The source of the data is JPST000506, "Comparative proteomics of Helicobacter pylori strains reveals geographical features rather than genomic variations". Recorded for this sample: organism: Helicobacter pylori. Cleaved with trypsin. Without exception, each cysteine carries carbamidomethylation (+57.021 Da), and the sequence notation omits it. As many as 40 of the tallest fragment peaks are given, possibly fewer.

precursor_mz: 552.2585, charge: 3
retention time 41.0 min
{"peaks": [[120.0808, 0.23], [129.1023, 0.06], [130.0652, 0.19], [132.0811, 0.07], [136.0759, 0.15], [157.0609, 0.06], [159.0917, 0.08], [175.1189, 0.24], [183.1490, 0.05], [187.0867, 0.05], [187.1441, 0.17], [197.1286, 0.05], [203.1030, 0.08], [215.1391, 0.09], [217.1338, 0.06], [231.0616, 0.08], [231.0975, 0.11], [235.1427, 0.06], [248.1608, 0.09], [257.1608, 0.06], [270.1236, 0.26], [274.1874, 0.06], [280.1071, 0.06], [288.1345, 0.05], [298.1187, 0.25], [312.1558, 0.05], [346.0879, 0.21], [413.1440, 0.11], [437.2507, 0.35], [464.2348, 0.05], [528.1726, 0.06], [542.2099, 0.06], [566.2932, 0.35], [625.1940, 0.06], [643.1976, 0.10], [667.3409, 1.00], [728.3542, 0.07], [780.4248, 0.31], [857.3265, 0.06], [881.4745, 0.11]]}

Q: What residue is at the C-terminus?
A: That is arginine (R).

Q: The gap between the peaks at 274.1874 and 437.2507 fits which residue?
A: The two peaks differ by 163.0633; this matches tyrosine (Y), residue mass 163.0633.

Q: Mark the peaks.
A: 175.12 = y1, 274.19 = y2, 437.25 = y3, 566.29 = y4, 667.34 = y5, 780.42 = y6, 881.47 = y7, 257.16 = y2-17, 298.12 = b2-18, 413.14 = b3-18, 528.17 = b4-18, 643.20 = b5-18, 857.33 = b7-18, 288.13 = a2, 187.14 = internal LT-28, 197.13 = internal LT-18, 203.10 = internal TE-28, 215.14 = internal LT, 231.06 = internal DD, 231.10 = internal TE, 346.09 = internal DDD, 136.08 = imm. Y, 159.09 = imm. W

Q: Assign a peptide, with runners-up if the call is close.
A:
- EWDDDLTITEYVR, probability 0.99

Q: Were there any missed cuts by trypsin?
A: There are none.